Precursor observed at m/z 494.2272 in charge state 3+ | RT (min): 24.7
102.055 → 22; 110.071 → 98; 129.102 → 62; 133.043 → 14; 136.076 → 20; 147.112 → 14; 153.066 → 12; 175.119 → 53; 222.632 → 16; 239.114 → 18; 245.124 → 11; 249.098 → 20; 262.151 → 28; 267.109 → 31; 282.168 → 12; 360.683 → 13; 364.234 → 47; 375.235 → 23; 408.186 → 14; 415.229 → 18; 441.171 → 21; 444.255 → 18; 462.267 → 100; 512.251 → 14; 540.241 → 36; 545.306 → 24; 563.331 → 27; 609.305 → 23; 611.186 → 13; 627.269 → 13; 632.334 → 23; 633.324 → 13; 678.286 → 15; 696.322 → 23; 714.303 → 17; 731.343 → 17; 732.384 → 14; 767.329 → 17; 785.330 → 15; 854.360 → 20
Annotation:
immonium E: 102.06
immonium H: 110.07
y(1): 175.12
y(4)-18^2: 222.63
int(EH-28): 239.11
y(2)-17: 245.12
int(EH-18): 249.10
y(2): 262.15
int(EH): 267.11
y(3): 375.24
b(4): 441.17
y(4)-18: 444.26
y(4): 462.27
b(5): 540.24
y(5)-64: 545.31
y(5): 609.31
b(6): 627.27
y(6)-64: 632.33
b(7): 714.30
b(8)-18: 767.33
b(8): 785.33
b(9)-18: 854.36
Proposed peptide: SSEHVSSASM(+15.99)SLSR
Posterior probability: 99%
Modified residues: oxidation on M10
Molecular formula: C57H97N19O25S
Explained intensity: 64%
From protein: Golgi-associated RAB2 interactor protein 4 (GARIN4, Q8IYT1)
Residues whose order the peaks leave open: S1-H4

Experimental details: This sample is of Homo sapiens origin. The sample: material: ejaculated spermatozoa. Protease: trypsin. The technique used to fragment the peptides was HCD.